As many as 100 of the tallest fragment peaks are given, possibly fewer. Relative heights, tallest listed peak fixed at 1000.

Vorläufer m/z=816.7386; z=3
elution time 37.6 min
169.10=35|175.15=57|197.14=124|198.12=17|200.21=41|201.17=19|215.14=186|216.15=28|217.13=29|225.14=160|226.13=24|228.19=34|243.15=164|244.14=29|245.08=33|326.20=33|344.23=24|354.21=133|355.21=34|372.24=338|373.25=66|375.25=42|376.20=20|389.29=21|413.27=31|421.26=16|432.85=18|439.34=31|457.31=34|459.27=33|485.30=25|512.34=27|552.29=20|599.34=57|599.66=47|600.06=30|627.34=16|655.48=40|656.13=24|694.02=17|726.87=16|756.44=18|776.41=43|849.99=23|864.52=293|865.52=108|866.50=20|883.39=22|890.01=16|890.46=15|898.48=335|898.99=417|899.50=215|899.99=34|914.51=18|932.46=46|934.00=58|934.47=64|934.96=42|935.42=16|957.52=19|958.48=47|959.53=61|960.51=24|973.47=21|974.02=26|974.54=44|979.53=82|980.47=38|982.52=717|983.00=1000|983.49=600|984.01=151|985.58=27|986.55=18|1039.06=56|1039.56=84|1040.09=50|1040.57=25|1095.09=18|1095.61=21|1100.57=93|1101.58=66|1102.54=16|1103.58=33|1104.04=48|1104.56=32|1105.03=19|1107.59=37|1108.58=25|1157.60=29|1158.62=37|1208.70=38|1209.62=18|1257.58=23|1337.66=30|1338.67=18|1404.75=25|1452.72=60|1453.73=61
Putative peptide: ELEIPAPFVDETKDPQSYVDR
Estimated confidence: firm
Not ruled out: none found
Elemental formula: C109H166N26O38
Calculated mass: 2447.1856 Da
Error: +3.4 ppm
Intensity explained: 43%
Bonds covered: 16 of 20
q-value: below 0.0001
Measured neutral mass: 2447.194 Da
Order not shown by the fragments: E1-L2, P15-S17, V19-D20
Ions assigned: y1 (175.15), a2 (215.14), b2-H2O (225.14), b2 (243.15), a3 (344.23), b3-H2O (354.21), b3-H2O isotope (355.21), b3 (372.24), b3 isotope (373.25), y3 (389.29), a4 (457.31), b4 (485.30), y4 (552.29), y13++ (776.41), y14++ (849.99), y7 (864.52), y7 isotope (865.52), y15++ (898.48), y16++ (934.00), y8 (979.53), y8 isotope (980.47), y17++ (982.52), y18++ (1039.06), y19++ (1103.58), y9 (1107.59), y9 isotope (1108.58), y10 (1208.70), y10 isotope (1209.62), y11 (1337.66), y11 isotope (1338.67), y12 (1452.72), y12 isotope (1453.73)

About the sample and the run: Organism of origin: Nitrosopumilus maritimus SCM1. Sample details: strain: SCM1; material: whole cells; medium: trace metal clean medium with 1 mM ammonia. For digestion, trypsin was used. Recorded on Orbitrap Fusion. The fragment scans are low resolution (about ±0.5 m/z).